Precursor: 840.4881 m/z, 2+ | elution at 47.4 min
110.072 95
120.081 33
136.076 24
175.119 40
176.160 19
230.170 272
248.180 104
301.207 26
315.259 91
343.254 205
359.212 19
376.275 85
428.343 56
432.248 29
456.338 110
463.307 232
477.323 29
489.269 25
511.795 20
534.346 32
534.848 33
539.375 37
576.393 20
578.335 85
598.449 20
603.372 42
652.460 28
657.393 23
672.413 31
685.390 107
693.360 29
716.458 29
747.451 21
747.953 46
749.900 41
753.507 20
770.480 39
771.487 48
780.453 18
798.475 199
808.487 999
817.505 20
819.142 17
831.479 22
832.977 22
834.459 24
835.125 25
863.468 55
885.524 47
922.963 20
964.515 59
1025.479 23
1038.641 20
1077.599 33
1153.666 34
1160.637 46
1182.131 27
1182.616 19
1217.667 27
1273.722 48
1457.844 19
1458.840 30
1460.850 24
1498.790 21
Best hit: (tmt)-IIM(ox)ITGLDDSK(tmt), probability 99%
Mods: a TMT 6/10/11-plex tag on the N-terminus, oxidation on M3 and a TMT 6/10/11-plex tag on K11
Error: +2.1 ppm
Organism: Oceanidesulfovibrio marinus
Ions assigned:
110.072 95 unassigned
120.081 33 unassigned
136.076 24 unassigned
175.119 40 unassigned
176.160 19 unassigned
230.170 272 whole tag
248.180 104 unassigned
301.207 26 unassigned
315.259 91 a1
343.254 205 b1
359.212 19 unassigned
376.275 85 y1
428.343 56 a2
432.248 29 unassigned
456.338 110 b2
463.307 232 y2
477.323 29 unassigned
489.269 25 unassigned
511.795 20 unassigned
534.346 32 unassigned
534.848 33 unassigned
539.375 37 b3-CH4SO
576.393 20 unassigned
578.335 85 y3
598.449 20 unassigned
603.372 42 b3
652.460 28 b4-CH4SO
657.393 23 unassigned
672.413 31 unassigned
685.390 107 unassigned
693.360 29 y4
716.458 29 b4
747.451 21 unassigned
747.953 46 unassigned
749.900 41 unassigned
753.507 20 b5-CH4SO
770.480 39 unassigned
771.487 48 unassigned
780.453 18 unassigned
798.475 199 unassigned
808.487 999 precursor-CH4SO 2+
817.505 20 b5
819.142 17 unassigned
831.479 22 precursor-H2O 2+
832.977 22 unassigned
834.459 24 unassigned
835.125 25 unassigned
863.468 55 y6
885.524 47 unassigned
922.963 20 unassigned
964.515 59 y7
1025.479 23 unassigned
1038.641 20 b8-CH4SO
1077.599 33 y8
1153.666 34 b9-CH4SO
1160.637 46 y9-CH4SO
1182.131 27 unassigned
1182.616 19 unassigned
1217.667 27 b9
1273.722 48 y10-CH4SO
1457.844 19 unassigned
1458.840 30 unassigned
1460.850 24 unassigned
1498.790 21 unassigned

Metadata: The sample was sourced from Oceanidesulfovibrio marinus. Sample conditions: run type: fraction series; strain: CS1; material: cells. Proteolysis: trypsin. MS instrument: Q Exactive Plus | fragmentation: HCD.